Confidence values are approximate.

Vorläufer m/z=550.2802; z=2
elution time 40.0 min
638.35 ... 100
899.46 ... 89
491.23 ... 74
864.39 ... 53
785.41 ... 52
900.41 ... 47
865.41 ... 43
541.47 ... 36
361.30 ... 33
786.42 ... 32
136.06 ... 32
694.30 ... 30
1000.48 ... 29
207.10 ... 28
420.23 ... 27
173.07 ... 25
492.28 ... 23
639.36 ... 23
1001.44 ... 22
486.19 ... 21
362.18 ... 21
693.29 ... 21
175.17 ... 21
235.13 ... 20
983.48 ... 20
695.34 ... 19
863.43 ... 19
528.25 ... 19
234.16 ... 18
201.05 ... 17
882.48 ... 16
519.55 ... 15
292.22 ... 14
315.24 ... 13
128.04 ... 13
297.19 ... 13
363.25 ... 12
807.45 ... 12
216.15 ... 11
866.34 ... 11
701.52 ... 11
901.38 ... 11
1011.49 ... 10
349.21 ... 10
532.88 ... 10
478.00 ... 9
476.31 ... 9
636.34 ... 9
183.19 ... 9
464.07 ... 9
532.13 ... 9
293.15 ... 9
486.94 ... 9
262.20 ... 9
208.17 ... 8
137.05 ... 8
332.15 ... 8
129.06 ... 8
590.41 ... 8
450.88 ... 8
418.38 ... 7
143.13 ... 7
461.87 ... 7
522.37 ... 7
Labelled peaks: 175.17 is y1; 262.20 is y2; 349.21 is y3; 420.23 is y4; 491.23 is y5; 638.35 is y6; 785.41 is y7; 899.46 is y8; 1000.48 is y9; 201.05 is b2; 315.24 is b3; 332.15 is y3-NH3; 983.48 is y9-NH3; 183.19 is b2-H2O; 297.19 is b3-H2O; 173.07 is a2; 541.47 is precursor-H2O^2; 492.28 is y5 13C; 639.36 is y6 13C; 786.42 is y7 13C; 900.41 is y8 13C; 1001.44 is y9 13C
ID: VTNFFAASSR
Confidence in the match: 99%
Other candidates: none
Formula: C49H74N14O15
Precursor mass error: +0.0 ppm
Share of listed intensity explained: 52%
Cleavages seen: 9 of 9
Observed mass: 1098.546 Da
Order not fixed by the main ion series: none

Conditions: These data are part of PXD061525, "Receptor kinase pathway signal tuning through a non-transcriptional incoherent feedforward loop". This sample is of Arabidopsis thaliana origin. Anti-GFP immunoprecipitation of MAKR5-GFP, SDS-PAGE, in-gel trypsin digestion (5 lane slices for shotgun, or MAKR5 band for phospho analysis); nano-LC C18 on an Orbitrap Fusion, DDA top speed, HCD, ion-trap MS2. Sample details: treatment: CLE45 peptide; material: roots; dose: 20 nM; time: 3 h treatment; extract: anti-GFP immunoprecipitate, gel lane 15-250 kDa. Proteolysis: trypsin. The experiment used Orbitrap Fusion as its mass spectrometer. MS2 resolution: low (0.5 m/z tolerance).